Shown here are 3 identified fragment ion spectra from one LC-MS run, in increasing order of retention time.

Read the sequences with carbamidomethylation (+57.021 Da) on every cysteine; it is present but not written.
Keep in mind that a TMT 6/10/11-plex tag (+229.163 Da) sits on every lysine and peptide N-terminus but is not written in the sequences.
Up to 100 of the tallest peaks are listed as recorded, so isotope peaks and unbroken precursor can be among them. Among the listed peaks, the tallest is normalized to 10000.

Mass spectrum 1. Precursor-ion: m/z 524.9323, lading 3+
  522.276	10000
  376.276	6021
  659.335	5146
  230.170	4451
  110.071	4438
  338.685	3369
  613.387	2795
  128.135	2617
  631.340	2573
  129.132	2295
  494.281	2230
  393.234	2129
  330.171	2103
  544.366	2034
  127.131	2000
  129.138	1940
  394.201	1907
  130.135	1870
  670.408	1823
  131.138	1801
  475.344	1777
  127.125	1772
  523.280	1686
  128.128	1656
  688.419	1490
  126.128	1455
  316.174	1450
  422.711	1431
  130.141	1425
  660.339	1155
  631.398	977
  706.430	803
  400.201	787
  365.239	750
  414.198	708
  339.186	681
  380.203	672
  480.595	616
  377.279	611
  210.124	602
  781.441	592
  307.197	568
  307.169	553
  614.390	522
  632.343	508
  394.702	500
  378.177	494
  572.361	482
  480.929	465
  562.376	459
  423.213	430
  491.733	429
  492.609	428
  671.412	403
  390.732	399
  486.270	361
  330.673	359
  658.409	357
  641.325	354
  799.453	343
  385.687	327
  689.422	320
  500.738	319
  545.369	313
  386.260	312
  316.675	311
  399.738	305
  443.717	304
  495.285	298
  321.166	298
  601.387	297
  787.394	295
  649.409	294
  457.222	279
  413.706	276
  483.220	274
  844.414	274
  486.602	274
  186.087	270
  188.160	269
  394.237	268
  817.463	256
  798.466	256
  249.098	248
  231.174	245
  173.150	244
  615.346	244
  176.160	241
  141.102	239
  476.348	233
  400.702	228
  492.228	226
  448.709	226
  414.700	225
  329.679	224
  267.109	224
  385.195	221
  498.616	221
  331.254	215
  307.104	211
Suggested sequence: YEHQGS(ph)SVK
Certainty: 0.85
Alternatives: YEHQGSS(ph)VK (prob. 0.15)
Too few site-determining ions to place the modification firmly.
PTMs: phosphorylation on S6
Chemical formula: C60[13C]8H108N15[15N]2O23P
Share of listed intensity explained: 76%
Bond coverage: 8 of 8
Residues the ladder does not order: none
Matched peaks (top candidate):
| m/z | ion |
|---|---|
| 110.071 | immonium H |
| 126.128 | reporter |
| 127.125 | reporter |
| 127.131 | reporter |
| 128.128 | reporter |
| 128.135 | reporter |
| 129.132 | reporter |
| 129.138 | reporter |
| 130.135 | reporter |
| 130.141 | reporter |
| 131.138 | reporter |
| 186.087 | int. QG |
| 230.170 | whole tag |
| 231.174 | whole tag iso1 |
| 249.098 | int. EH-H2O |
| 267.109 | int. EH |
| 321.166 | b3-H2O(2+) |
| 330.171 | b3(2+) |
| 330.673 | b3(2+) iso1 |
| 365.239 | a1 |
| 376.276 | y1 |
| 377.279 | y1 iso1 |
| 385.195 | b4-H2O(2+) |
| 385.687 | b4-NH3(2+) |
| 393.234 | b1 |
| 394.201 | b4(2+) |
| 394.237 | b1 iso1 |
| 394.702 | b4(2+) iso1 |
| 413.706 | b5-H2O(2+) |
| 414.198 | b5-NH3(2+) |
| 414.700 | b5-NH3(2+) iso1 |
| 422.711 | b5(2+) |
| 423.213 | b5(2+) iso1 |
| 457.222 | b6-H3PO4(2+) |
| 475.344 | y2 |
| 476.348 | y2 iso1 |
| 494.281 | a2 |
| 495.285 | a2 iso1 |
| 500.738 | b7-H3PO4(2+) |
| 522.276 | b2 |
| 523.280 | b2 iso1 |
| 544.366 | y3-H2O |
| 545.369 | y3-H2O iso1 |
| 562.376 | y3 |
| 631.340 | a3 |
| 631.398 | y4-H3PO4 |
| 632.343 | a3 iso1 |
| 641.325 | b3-H2O |
| 659.335 | b3 |
| 660.339 | b3 iso1 |
| 688.419 | y5-H3PO4 |
| 689.422 | y5-H3PO4 iso1 |
| 787.394 | b4 |
| 844.414 | b5 |

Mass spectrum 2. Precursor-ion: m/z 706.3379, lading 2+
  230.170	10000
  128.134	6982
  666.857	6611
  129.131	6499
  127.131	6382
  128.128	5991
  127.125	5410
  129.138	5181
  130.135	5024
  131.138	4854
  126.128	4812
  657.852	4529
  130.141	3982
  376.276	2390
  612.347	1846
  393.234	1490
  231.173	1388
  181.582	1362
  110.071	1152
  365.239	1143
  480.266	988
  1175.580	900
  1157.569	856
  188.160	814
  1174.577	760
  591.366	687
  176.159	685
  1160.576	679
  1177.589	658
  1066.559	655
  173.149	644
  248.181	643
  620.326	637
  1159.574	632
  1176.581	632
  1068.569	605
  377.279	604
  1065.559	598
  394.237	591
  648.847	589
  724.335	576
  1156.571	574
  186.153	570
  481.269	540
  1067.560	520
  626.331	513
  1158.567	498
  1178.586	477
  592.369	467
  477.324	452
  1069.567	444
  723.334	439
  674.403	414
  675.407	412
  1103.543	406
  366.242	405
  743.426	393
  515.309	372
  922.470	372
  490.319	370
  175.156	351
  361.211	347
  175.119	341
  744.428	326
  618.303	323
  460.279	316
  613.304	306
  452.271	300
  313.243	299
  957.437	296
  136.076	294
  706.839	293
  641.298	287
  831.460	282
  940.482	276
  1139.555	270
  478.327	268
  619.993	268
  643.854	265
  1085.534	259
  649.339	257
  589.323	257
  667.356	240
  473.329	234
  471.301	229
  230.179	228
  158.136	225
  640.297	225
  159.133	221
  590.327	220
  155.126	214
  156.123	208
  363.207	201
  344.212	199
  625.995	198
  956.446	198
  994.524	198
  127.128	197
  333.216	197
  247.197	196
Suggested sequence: YSCT(ph)NTK
Certainty: 0.99
PTMs: phosphorylation on T4
Chemical formula: C51[13C]8H97N12[15N]2O21PS
Share of listed intensity explained: 65%
Bond coverage: 6 of 6
Residues the ladder does not order: none
Matched peaks:
| m/z | ion |
|---|---|
| 126.128 | reporter |
| 127.125 | reporter |
| 127.128 | reporter |
| 127.131 | reporter |
| 128.128 | reporter |
| 128.134 | reporter |
| 129.131 | reporter |
| 129.138 | reporter |
| 130.135 | reporter |
| 130.141 | reporter |
| 131.138 | reporter |
| 136.076 | immonium Y |
| 230.170 | whole tag |
| 231.173 | whole tag iso1 |
| 365.239 | a1 |
| 366.242 | a1 iso1 |
| 376.276 | y1 |
| 377.279 | y1 iso1 |
| 393.234 | b1 |
| 394.237 | b1 iso1 |
| 452.271 | a2 |
| 477.324 | y2 |
| 478.327 | y2 iso1 |
| 480.266 | b2 |
| 481.269 | b2 iso1 |
| 591.366 | y3 |
| 592.369 | y3 iso1 |
| 640.297 | b3 |
| 674.403 | y4-H3PO4 |
| 723.334 | b4-H3PO4 |

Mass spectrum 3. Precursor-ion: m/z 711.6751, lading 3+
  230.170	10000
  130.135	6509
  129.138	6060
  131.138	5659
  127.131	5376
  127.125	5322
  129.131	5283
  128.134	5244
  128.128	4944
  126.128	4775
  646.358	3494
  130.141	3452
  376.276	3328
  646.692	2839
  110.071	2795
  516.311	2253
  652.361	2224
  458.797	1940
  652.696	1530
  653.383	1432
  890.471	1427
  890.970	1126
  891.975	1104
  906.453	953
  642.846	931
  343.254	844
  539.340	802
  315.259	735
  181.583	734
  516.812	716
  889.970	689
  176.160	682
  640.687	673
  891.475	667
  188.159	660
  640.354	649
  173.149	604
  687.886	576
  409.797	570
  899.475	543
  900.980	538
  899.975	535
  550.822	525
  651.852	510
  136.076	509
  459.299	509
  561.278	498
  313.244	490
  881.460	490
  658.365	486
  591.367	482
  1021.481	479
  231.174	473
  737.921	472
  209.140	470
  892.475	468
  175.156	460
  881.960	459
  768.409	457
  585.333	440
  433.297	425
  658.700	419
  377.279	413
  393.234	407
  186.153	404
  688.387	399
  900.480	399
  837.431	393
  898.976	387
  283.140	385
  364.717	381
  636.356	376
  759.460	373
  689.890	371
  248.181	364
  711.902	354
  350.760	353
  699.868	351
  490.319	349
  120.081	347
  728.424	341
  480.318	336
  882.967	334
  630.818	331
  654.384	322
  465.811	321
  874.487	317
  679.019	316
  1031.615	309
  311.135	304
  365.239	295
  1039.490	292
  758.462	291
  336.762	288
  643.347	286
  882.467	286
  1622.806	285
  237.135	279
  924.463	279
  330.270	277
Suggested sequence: IKTDDS(ph)S(ph)DNYK
Certainty: 0.99
PTMs: phosphorylation on S6 and phosphorylation on S7
Chemical formula: C77[13C]12H146N17[15N]3O35P2
Share of listed intensity explained: 64%
Bond coverage: 8 of 10
Residues the ladder does not order: T3-D4
Matched peaks:
| m/z | ion |
|---|---|
| 126.128 | reporter |
| 127.125 | reporter |
| 127.131 | reporter |
| 128.128 | reporter |
| 128.134 | reporter |
| 129.131 | reporter |
| 129.138 | reporter |
| 130.135 | reporter |
| 130.141 | reporter |
| 131.138 | reporter |
| 136.076 | immonium Y |
| 230.170 | whole tag |
| 231.174 | whole tag iso1 |
| 315.259 | a1 |
| 343.254 | b1 |
| 350.760 | b2(2+) |
| 376.276 | y1 |
| 377.279 | y1 iso1 |
| 458.797 | b4(2+) |
| 459.299 | b4(2+) iso1 |
| 516.311 | b5(2+) |
| 516.812 | b5(2+) iso1 |
| 539.340 | y2 |
| 550.822 | b6-H3PO4(2+) |
| 636.356 | y3-NH3 |
| 653.383 | y3 |
| 654.384 | y3 iso1 |
| 679.019 | prec-H3PO4(3+) |
| 768.409 | y4 |
| 837.431 | y5-H3PO4 |
| 1031.615 | b5 |

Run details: The sample under study is from Plasmodium falciparum 3D7. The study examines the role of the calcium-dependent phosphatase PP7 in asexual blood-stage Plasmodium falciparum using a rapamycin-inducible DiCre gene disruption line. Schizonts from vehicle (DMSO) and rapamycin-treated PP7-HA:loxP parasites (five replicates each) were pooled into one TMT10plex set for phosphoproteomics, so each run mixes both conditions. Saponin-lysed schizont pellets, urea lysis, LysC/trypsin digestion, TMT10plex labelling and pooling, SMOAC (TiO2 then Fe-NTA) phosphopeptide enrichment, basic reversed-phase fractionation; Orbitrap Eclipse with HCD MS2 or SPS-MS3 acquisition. Recorded for this sample: strain: 3D7 DiCre PP7-HA:loxP; material: schizonts (saponin-lysed parasite pellet); medium: RPMI 1640 with Albumax II in human erythrocytes; extract: SMOAC phosphopeptide enrichment, basic reversed-phase fractionation; tmt channels: vehicle (DMSO) vs rapamycin-induced PP7 disruption, 5 each; fraction: fraction 4. The protease used was trypsin. For these measurements the instrument was Orbitrap Eclipse and fragmentation was done by HCD.